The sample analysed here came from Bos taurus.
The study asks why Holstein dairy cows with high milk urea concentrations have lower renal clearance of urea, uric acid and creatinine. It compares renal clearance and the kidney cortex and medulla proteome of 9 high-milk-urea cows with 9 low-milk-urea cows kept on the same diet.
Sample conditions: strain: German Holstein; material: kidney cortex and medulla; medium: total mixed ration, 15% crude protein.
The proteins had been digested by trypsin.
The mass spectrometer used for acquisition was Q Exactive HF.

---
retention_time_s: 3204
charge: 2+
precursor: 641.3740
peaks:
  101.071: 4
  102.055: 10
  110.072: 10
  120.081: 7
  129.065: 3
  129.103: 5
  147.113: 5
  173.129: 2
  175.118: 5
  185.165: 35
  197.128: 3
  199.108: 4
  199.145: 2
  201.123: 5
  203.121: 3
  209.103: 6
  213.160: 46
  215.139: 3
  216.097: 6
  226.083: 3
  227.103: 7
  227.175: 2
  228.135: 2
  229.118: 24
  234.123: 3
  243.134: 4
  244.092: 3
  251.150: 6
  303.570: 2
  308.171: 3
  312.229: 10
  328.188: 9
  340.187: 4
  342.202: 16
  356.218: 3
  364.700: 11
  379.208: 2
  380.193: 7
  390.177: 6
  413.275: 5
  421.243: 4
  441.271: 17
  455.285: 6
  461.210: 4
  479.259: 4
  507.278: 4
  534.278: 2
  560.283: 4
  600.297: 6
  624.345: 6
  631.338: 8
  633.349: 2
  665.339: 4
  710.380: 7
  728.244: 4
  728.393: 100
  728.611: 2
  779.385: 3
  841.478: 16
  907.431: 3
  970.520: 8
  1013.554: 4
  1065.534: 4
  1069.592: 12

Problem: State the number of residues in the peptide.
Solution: 12 residues in total.

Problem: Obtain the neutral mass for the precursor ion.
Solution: Taking the proton mass 1.00728 off the m/z and then multiplying by 2 gives 1280.733 Da.

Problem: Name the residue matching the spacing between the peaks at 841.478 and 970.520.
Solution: Observed difference: 129.042. Matching residue: glutamate (E). Residue mass: 129.043.

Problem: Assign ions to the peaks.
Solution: y1 +K = 147.113, y6 = 631.338, y7 +P = 728.393, y7^2 = 364.700, y8 +L = 841.478, y8^2 = 421.243, y9 +E = 970.520, y10 +V = 1069.592, b2 +IV = 213.160, b3 +V = 312.229, b4 +E = 441.271, y1-H2O = 129.103, y7-H2O = 710.380, a2 = 185.165, a4 = 413.275, internal-VV = 199.145, internal-VE-CO = 201.123, internal-EL-CO = 215.139, internal-VE = 229.118, internal-EL = 243.134, internal-VVE = 328.188, internal-ELP = 340.187, internal-VEL = 342.202, Imm-E = 102.055

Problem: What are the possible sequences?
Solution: IVVELPPSVNSK (near certain, 99%)

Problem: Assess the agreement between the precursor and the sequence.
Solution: The expected m/z is 641.3743, making the error -0.4 ppm.

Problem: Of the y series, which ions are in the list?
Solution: y1, y6, y7, y8, y9 and y10.